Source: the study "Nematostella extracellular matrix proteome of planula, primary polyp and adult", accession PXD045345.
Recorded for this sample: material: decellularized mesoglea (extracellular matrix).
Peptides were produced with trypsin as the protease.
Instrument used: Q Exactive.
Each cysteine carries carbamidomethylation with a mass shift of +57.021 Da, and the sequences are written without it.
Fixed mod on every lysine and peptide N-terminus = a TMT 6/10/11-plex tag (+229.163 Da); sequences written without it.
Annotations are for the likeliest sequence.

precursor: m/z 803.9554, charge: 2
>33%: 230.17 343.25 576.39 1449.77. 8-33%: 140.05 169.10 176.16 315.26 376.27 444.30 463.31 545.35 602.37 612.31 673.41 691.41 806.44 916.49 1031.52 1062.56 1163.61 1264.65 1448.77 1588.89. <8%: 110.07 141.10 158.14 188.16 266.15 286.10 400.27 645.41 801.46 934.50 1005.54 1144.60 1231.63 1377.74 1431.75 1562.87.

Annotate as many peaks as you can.
376.27 → y1
463.31 → y2
576.39 → y3
691.41 → y4
806.44 → y5
934.50 → y6
1005.54 → y7
1062.56 → y8
1163.61 → y9
1264.65 → y10
343.25 → b1
444.30 → b2
545.35 → b3
602.37 → b4
673.41 → b5
801.46 → b6
916.49 → b7
1031.52 → b8
1144.60 → b9
1231.63 → b10
315.26 → a1
645.41 → a5
230.17 → tag ion

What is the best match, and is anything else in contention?
ITTGAQDDLSK
Conf.: confident, 99%
Other contenders: none